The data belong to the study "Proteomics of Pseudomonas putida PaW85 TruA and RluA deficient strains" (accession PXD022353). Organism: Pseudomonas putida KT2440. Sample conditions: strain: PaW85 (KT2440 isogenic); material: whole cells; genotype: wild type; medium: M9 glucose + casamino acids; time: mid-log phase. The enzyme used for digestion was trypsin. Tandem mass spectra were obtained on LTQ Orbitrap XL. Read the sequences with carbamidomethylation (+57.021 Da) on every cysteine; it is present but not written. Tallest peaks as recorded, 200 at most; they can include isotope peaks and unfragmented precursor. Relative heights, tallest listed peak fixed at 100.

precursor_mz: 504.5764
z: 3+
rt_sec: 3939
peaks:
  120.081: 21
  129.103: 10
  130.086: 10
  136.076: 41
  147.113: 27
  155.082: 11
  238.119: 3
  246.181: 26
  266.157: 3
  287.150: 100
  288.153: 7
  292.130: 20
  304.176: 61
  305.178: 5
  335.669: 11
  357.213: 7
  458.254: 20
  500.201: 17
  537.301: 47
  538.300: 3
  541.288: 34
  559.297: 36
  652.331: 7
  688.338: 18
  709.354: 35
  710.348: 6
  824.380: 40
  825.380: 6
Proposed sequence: FRPGTEDGDYQVK - confident, 99%
Elemental formula: C66H98N18O23; Theoretical neutral mass: 1510.7052 Da; Share of listed intensity explained: 98%; Bonds covered: 9 of 12; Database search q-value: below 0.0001; Taxon: Pseudomonas putida; Measured neutral mass: 1510.707 Da; Order not fixed by the main ion series: F1-R2, P3-G4, Y10-Q11
Peak assignments: 147.113 y1 +K, 246.181 y2 +V, 537.301 y4 +YQ, 652.331 y5 +D, 709.354 y6 +G, 824.380 y7 +D, 304.176 b2 +FR, 458.254 b4 +PG, 559.297 b5 +T, 688.338 b6 +E, 129.103 y1-H2O, 130.086 y1-NH3, 357.213 y3-NH3, 287.150 b2-NH3, 541.288 b5-H2O, 335.669 b6-H2O^2, 155.082 PG internal, 292.130 YQ internal, 500.201 PGTED internal, 120.081 imm. F, 136.076 imm. Y, 288.153 b2-NH3 iso1, 305.178 b2 iso1, 538.300 y4 iso1, 825.380 y7 iso1